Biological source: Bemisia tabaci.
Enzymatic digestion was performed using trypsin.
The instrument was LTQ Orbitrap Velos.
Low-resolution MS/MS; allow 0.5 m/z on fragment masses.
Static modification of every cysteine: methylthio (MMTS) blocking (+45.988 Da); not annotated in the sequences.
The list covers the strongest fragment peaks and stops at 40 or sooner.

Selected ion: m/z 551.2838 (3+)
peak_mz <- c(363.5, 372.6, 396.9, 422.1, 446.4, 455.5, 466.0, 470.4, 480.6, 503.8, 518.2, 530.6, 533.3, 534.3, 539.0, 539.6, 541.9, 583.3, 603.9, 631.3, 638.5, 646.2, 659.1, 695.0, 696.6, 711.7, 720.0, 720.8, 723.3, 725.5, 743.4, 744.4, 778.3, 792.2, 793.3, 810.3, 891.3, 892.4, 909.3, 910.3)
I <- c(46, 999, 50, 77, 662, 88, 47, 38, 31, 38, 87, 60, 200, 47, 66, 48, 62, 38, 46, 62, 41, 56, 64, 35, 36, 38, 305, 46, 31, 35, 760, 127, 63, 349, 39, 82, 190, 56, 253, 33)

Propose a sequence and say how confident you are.
MADYELSVPLSSLAR [0.99]

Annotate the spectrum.
| m/z | ion |
|---|---|
| 372.6 | y7(2+) |
| 446.4 | y4 or b8-H2O(2+) |
| 455.5 | b8(2+) |
| 503.8 | b9(2+) |
| 533.3 | y5 |
| 534.3 | y5 isotope |
| 603.9 | b11(2+) |
| 723.3 | b6 |
| 743.4 | y7 |
| 744.4 | y7 isotope |
| 810.3 | b7 |
| 891.3 | b8-H2O |
| 892.4 | b8-H2O isotope |
| 909.3 | b8 |
| 910.3 | b8 isotope |

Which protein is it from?
Myosin tail domain-containing protein (BEMITA_LOCUS10627, A0A9P0ADE7), residues 148 to 162.